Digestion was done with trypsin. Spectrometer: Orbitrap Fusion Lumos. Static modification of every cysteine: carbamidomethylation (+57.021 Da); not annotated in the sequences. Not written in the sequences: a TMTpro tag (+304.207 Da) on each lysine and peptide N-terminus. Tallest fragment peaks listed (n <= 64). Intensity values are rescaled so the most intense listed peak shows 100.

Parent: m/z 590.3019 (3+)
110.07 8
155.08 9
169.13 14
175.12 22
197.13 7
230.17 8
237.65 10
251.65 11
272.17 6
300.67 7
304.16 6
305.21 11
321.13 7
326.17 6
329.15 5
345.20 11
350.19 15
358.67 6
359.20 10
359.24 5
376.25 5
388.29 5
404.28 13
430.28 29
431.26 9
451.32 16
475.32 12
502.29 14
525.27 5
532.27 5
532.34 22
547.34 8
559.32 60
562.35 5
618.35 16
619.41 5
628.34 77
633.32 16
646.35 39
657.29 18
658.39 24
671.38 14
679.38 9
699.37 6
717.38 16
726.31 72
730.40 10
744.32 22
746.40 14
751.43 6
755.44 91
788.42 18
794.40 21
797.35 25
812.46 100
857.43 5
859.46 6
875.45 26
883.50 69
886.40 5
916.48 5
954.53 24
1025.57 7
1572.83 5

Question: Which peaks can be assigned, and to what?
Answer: internal-GP 155.08, internal-PV-28 169.13, y1 175.12, internal-PV 197.13, cleaved tag 305.21, internal-PVE 326.17, y3 359.24, y4 430.28, b2-98 431.26, b3-98 502.29, y5 559.32, b5-98 646.35, b4 657.29, y6 658.39, b6-98 717.38, b5-18 726.31, b5 744.32, y7 755.44, b7-98 788.42, b6-18 797.35, y8 812.46, b8-98 859.46, y9 883.50, b7 886.40, b9-98 916.48, y10 954.53, y11 1025.57

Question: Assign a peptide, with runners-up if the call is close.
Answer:
- GS[Phospho]AGSAAAGPVEAAIR (99%)